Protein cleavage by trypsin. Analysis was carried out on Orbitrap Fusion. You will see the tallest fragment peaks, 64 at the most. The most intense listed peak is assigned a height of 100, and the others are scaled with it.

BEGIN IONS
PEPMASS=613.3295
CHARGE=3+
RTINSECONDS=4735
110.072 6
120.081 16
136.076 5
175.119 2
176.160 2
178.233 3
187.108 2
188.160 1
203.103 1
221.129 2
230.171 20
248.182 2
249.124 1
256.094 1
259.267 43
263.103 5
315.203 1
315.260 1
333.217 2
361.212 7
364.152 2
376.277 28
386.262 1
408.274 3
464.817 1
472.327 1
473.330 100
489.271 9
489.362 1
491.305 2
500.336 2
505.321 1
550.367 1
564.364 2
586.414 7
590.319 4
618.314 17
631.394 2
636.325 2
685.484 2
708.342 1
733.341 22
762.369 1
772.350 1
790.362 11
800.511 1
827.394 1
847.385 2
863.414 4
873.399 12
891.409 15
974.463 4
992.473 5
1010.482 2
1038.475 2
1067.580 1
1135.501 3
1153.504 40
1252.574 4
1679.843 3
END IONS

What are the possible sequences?
[+229.1629]-MQEN[+0.9840]GTFDVLPK[+229.1629]
Est. probability: 0.99

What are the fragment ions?
imm F at 120.081, TF-CO internal at 221.129, cleaved tag at 230.171, TF internal at 249.124, FD internal at 263.103, a1 at 333.217, b1 at 361.212, TFD internal at 364.152, y1 at 376.277, y2 at 473.330, b2 at 489.271, y3 at 586.414, a3 at 590.319, b3 at 618.314, y4 at 685.484, b4 at 733.341, a5 at 762.369, b5-H2O at 772.350, b5 at 790.362, y5 at 800.511, a6 at 863.414, b6-H2O at 873.399, b6 at 891.409, a7 at 1010.482, b7 at 1038.475, b8-H2O at 1135.501, b8 at 1153.504, b9 at 1252.574

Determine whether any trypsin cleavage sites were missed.
Count: 0.